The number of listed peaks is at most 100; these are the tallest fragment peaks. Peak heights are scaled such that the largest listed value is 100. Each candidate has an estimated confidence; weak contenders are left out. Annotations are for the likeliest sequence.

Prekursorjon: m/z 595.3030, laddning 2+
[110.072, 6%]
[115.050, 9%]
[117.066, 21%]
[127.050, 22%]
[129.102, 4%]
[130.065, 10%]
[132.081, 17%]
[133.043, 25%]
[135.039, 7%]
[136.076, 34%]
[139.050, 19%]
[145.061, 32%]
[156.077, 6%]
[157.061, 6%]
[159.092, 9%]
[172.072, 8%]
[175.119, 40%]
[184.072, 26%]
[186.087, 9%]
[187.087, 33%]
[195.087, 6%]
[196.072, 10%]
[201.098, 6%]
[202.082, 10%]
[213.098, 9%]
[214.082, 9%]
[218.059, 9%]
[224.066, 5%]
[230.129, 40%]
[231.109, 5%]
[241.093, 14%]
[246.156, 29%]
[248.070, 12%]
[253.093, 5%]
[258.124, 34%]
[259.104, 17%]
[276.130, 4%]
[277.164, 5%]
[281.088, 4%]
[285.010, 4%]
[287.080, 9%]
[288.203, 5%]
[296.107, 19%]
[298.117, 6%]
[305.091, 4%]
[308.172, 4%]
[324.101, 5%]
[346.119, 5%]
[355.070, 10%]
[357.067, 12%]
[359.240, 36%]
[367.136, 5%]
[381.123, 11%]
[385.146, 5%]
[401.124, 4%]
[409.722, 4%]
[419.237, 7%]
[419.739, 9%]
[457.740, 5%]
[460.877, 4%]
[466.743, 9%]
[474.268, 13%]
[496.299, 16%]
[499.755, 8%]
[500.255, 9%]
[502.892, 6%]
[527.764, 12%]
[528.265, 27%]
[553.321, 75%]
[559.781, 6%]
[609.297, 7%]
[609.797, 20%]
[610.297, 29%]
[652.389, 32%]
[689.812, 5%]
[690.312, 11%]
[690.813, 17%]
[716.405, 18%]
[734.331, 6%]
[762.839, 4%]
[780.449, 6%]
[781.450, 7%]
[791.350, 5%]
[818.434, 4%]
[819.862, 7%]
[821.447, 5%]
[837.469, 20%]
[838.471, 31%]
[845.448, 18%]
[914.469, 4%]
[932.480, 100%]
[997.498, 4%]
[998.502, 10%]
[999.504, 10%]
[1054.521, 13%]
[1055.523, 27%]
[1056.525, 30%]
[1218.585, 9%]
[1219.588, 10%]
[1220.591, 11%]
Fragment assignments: y1 175.119; y2 288.203; y3 359.240; y4 474.268; y5 716.405; y6 845.448; y7 932.480; y7²⁺ 466.743; y8²⁺ 559.781; b2 258.124; y7-H2O 914.469; y7-H2O²⁺ 457.740; a2 230.129; imm. W 159.092
Suggested sequence: AWSEK[GG]DALR (confident)
PTMs: a diglycine remnant of ubiquitin on K5; Molecular formula: C51H80N16O17; Monoisotopic mass: 1188.5887 Da; From protein: Branched-chain-amino-acid aminotransferase (A0A0F7SPC9); Protein positions: 313-321; Residues the ladder does not order: none

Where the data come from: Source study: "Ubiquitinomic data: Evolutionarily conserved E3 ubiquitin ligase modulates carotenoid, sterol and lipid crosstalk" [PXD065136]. The sample derives from Phaffia rhodozyma. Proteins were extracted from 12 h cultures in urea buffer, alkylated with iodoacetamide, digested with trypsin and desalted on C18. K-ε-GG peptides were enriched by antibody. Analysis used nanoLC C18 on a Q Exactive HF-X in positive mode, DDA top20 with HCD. Sample details: strain: CBS 6938; genotype: wild type; material: cells; time: 12 h culture; extract: K-ε-GG ubiquitin remnant peptide enrichment. Enzyme: trypsin. Recorded with HCD fragmentation (instrument: Q Exactive HF-X).